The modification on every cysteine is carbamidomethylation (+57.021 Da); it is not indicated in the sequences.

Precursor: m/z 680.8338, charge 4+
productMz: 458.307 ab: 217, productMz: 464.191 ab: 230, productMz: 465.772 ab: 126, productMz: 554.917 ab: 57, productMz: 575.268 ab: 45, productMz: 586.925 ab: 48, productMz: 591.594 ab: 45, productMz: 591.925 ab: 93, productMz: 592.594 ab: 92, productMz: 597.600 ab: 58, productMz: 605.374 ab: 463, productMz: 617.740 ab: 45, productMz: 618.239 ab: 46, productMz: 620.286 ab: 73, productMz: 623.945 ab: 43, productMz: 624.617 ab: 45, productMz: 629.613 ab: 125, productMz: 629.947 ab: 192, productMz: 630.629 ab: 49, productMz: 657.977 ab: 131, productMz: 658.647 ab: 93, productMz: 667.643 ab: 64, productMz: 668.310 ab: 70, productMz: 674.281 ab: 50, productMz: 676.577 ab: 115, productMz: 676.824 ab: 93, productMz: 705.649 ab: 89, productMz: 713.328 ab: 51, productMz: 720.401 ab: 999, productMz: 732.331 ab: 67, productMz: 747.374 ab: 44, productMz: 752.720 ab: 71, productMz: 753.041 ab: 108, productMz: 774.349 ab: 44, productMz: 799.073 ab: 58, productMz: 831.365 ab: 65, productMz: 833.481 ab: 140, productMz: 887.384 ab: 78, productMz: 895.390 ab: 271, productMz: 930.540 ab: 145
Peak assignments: 458.307 = y4, 464.191 = b3, 465.772 = y8 2+, 605.374 = y5, 617.740 = b9 2+, 618.239 = b9 2+ isotope, 629.613 = b15 3+, 629.947 = b15 3+ isotope, 674.281 = b10 2+, 705.649 = b17 3+, 720.401 = y6, 831.365 = b13 2+, 833.481 = y7, 895.390 = b14 2+, 930.540 = y8
Best candidate: YYHPEYEDHLKADQPLDFGLIR isolated at M+1 - 0.90
Modified residues: none
Elemental formula: C126H179N31O37
Monoisotopic mass: 2718.3078 Da
Bonds covered: 9 of 21
Neutral mass: 2719.306 Da (M+1 peak)
Stretches of unproven order: Y1-H3, P4-H9, K11-D13, G19-R22

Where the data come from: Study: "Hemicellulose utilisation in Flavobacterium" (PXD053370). Taxon: Flavobacterium sp. F52. Experimental condition: strain: DSM2064 (UW101); material: whole cells; medium: minimal A medium with xyloglucan. The digest was prepared with trypsin. Which instrument? Orbitrap Fusion.